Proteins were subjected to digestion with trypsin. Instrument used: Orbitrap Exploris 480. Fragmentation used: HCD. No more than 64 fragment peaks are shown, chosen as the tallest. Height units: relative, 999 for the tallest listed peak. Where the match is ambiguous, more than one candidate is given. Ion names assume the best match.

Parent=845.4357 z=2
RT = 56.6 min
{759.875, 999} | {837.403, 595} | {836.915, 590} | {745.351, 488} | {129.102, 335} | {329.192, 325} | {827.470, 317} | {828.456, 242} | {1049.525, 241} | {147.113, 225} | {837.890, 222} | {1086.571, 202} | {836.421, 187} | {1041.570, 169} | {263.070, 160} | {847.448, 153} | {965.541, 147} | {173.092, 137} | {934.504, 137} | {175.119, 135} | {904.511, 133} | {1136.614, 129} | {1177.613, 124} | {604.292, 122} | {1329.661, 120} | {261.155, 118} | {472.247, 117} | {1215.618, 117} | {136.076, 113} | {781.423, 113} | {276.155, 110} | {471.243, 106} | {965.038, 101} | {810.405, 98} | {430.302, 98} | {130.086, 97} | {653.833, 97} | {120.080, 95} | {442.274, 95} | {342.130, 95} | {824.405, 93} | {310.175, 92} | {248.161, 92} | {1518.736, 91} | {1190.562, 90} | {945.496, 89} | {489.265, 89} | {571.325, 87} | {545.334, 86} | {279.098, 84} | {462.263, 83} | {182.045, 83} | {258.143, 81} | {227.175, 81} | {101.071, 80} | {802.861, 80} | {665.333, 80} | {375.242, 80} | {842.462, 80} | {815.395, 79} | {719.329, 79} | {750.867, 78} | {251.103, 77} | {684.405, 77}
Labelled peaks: 147.113 [y1 +K], 276.155 [y2 +E], 604.292 [y5 +EAQ], 719.329 [y6 +D], 945.496 [y8 +IL], 1086.571 [b9], 1215.618 [b10 +E], 129.102 [y1-H2O], 130.086 [y1-NH3], 258.143 [y2-H2O], 815.395 [y7-NH3], 836.421 [prec-H2O++], 836.915 [prec-NH3++], 101.071 [imm. Q]
Putative IDs:
* MRDVKDILDEAQEK | 90%
PTMs: none; Chemical formula: C70H120N20O26S; Monoisotopic mass: 1688.8403 Da; Mass error: +9.8 ppm; Cleavages seen: 6 of 13; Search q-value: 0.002; From protein: Ribosome-recycling factor (frr, A0A6N2VAX6)